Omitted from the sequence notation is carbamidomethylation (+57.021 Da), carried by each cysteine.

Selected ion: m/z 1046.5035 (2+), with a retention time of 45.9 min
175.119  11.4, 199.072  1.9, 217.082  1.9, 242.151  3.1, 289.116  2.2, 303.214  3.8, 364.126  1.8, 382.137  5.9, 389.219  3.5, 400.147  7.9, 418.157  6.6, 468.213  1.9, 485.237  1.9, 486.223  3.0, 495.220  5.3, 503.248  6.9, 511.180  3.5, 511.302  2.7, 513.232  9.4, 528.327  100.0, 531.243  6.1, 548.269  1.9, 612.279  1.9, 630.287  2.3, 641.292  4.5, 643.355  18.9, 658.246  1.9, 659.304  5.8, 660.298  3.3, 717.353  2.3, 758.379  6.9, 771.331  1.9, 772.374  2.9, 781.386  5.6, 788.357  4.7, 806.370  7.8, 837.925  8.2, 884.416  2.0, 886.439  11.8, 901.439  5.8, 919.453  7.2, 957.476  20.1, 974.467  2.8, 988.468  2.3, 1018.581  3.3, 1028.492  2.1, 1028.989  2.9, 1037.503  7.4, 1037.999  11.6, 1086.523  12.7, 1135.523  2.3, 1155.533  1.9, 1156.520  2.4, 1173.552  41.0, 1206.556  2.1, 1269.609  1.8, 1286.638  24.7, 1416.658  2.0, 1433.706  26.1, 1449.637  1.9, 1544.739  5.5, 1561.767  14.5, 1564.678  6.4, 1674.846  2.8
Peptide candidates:
1. GSGSEIQFLSEAQDDPQKR - 99%
Modifications: none
Elemental formula: C87H138N26O34
Calculated mass: 2090.9869 Da
Backbone bonds with an ion: 15 of 18
Protein match: UDP-glucuronic acid decarboxylase 1 (UXS1, Q8NBZ7)
Position in protein: 343-361
Protein's organism: Homo sapiens
Precursor neutral mass: 2090.992 Da
Stretches of unproven order: G1-S2, G3-S4, P16-Q17
Interpreted peaks:
175.119 y(1)
303.214 y(2)
528.327 y(4)
643.355 y(5)
758.379 y(6)
886.439 y(7)
957.476 y(8)
1086.523 y(9)
1173.552 y(10)
1286.638 y(11)
1433.706 y(12)
717.353 y(12)(2+)
1561.767 y(13)
781.386 y(13)(2+)
1674.846 y(14)
837.925 y(14)(2+)
974.467 y(17)(2+)
289.116 b(4)
418.157 b(5)
531.243 b(6)
659.304 b(7)
806.370 b(8)
919.453 b(9)
1135.523 b(11)
1206.556 b(12)
1449.637 b(14)
1564.678 b(15)
511.302 y(4)-NH3
1155.533 y(10)-H2O
1156.520 y(10)-NH3
1269.609 y(11)-NH3
1544.739 y(13)-NH3
772.374 y(13)-H2O(2+)
400.147 b(5)-H2O
513.232 b(6)-H2O
641.292 b(7)-H2O
788.357 b(8)-H2O
901.439 b(9)-H2O
988.468 b(10)-H2O
503.248 a(6)
1037.503 p-H2O(2+)
1037.999 p-NH3(2+)
199.072 int(SE-H2O)
217.082 int(SE)
242.151 int(IQ)
389.219 int(IQF)

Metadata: Sample: Homo sapiens. MS2 fragmentation method: HCD.